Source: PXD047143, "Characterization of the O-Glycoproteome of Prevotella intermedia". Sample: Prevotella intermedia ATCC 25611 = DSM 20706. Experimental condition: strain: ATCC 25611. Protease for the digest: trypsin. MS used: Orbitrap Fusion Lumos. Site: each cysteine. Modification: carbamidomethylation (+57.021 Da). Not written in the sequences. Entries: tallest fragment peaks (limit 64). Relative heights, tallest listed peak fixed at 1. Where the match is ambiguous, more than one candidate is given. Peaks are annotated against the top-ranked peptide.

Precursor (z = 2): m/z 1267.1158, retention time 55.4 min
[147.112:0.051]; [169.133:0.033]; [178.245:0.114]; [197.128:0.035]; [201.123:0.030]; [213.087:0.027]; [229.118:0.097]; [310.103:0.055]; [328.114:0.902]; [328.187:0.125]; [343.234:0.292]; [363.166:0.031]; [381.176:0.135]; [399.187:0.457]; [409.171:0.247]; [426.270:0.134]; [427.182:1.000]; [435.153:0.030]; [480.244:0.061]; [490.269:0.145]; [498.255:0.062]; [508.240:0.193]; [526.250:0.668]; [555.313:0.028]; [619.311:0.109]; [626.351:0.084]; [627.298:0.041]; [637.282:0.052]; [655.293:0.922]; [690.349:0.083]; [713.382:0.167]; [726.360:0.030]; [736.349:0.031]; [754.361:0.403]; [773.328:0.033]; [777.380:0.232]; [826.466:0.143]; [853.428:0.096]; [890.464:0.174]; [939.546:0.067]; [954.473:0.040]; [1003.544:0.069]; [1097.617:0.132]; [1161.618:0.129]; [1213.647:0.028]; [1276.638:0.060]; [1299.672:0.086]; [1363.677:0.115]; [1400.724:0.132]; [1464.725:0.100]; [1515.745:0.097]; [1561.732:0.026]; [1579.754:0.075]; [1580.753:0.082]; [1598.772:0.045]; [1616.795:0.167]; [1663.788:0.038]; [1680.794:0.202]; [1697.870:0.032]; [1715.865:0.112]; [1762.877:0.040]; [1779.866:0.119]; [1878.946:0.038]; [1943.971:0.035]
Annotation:
147.11 → y1
343.23 → y3
490.27 → y4
619.31 → y5
690.35 → y6
777.38 → y7
890.46 → y8
1003.54 → y9
1161.62 → y11
1276.64 → y12
1363.68 → y13
1464.73 → y14
1579.75 → y15
1680.79 → y16
1779.87 → y17
1878.95 → y18
213.09 → b2
328.11 → b3
427.18 → b4
526.25 → b5
655.29 → b6
754.36 → b7
853.43 → b8
954.47 → b9
426.27 → y4-CH4SO
555.31 → y5-CH4SO
626.35 → y6-CH4SO
713.38 → y7-CH4SO
826.47 → y8-CH4SO
939.55 → y9-CH4SO
1097.62 → y11-CH4SO
1299.67 → y13-CH4SO
1400.72 → y14-CH4SO
1515.75 → y15-CH4SO
1561.73 → y15-H2O
1616.80 → y16-CH4SO
1715.87 → y17-CH4SO
1943.97 → y19-CH4SO
310.10 → b3-H2O
409.17 → b4-H2O
508.24 → b5-H2O
637.28 → b6-H2O
736.35 → b7-H2O
399.19 → a4
498.26 → a5
627.30 → a6
169.13 → int. PV-CO
197.13 → int. PV
201.12 → int. VT
229.12 → int. VE
328.19 → int. VVE
435.15 → int. SAEM[Oxidation]
1580.75 → y15 isotope
Proposed peptide: [Delta:H(2)C(2)]-EGDVVEVVTDTSDGTILSAEM[Oxidation]PVK (fairly confident)
Modifications: an acetaldehyde adduct on the N-terminus and oxidation on M21
Intensity explained: 94%
Bond coverage: 20 of 23
From protein: Elongation factor P (efp, A0A2A6EID5)
Location: 106-129
Measured neutral mass: 2532.217 Da
Residues the ladder does not order: E1-G2, G14-T15, P22-V23